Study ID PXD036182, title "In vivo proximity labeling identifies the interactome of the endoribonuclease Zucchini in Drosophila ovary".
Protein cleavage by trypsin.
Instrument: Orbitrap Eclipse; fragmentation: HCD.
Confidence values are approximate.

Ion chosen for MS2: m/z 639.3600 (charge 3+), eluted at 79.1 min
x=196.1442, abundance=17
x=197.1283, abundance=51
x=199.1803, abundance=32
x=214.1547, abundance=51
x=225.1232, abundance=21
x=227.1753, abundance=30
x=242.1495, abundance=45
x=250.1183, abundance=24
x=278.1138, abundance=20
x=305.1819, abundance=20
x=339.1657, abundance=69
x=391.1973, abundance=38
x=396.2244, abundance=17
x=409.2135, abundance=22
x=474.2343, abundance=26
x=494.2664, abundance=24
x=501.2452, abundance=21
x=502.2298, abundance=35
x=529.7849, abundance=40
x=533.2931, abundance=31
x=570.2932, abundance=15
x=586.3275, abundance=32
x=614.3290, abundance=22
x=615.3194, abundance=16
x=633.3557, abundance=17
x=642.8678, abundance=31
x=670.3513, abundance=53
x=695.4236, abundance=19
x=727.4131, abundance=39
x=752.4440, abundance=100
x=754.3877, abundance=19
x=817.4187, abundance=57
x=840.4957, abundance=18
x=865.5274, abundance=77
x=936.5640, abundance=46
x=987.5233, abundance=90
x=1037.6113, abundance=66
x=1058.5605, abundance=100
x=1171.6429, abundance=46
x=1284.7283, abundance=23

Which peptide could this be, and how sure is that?
QLNYLLLAGLFHLDASK (99%)

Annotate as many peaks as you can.
305.18 y3; 533.29 y5; 670.35 y6; 817.42 y7; 409.21 y7^2+; 987.52 y9; 494.27 y9^2+; 1058.56 y10; 529.78 y10^2+; 1171.64 y11; 586.33 y11^2+; 1284.73 y12; 642.87 y12^2+; 242.15 b2; 225.12 b2-NH3; 339.17 b3-NH3; 501.25 b4-H2O; 502.23 b4-NH3; 614.33 b5-H2O; 727.41 b6-H2O; 840.50 b7-H2O; 214.15 a2; 633.36 p-H2O^3+; 199.18 internal-LL-CO; 227.18 internal-LL; 250.12 internal-NY-CO; 278.11 internal-NY; 391.20 internal-LNY
Likely also present: AAVTAIGFILFR [z=2] - 695.42 y5; 752.44 y6; 865.53 y7; 936.56 y8; 1037.61 y9